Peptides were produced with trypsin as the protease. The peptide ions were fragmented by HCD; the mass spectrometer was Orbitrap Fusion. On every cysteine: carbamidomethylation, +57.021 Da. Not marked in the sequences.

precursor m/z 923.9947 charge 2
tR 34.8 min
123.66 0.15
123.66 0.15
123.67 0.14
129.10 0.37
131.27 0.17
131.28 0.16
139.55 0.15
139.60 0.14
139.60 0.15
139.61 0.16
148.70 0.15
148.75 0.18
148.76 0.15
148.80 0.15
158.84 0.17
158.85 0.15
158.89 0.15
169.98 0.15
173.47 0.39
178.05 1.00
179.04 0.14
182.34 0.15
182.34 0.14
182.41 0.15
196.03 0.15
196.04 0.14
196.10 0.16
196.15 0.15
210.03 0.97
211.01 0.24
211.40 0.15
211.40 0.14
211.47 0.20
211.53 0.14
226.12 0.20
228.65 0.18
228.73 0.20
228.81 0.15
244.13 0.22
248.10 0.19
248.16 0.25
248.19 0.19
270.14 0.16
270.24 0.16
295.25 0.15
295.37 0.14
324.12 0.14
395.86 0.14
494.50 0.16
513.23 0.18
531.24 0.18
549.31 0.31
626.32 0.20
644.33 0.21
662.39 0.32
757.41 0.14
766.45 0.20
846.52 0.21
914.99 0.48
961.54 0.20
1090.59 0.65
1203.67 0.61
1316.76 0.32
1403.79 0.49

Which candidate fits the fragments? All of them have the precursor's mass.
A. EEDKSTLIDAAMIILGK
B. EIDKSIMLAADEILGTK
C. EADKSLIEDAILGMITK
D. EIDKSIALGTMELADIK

C, i.e. EADKSLIEDAILGMITK. Matches (b and y ions) = 0 for A, 1 for B, 13 for C and 2 for D.

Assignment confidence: very strong
Annotated peaks: 129.10 y1-18, 248.16 y2, 513.23 b5-18, 531.24 b5, 549.31 y5, 626.32 b6-18, 644.33 b6, 662.39 y6, 757.41 b7, 766.45 y14^2, 846.52 y8, 914.99 precursor-18^2, 961.54 y9, 1090.59 y10, 1203.67 y11, 1316.76 y12, 1403.79 y13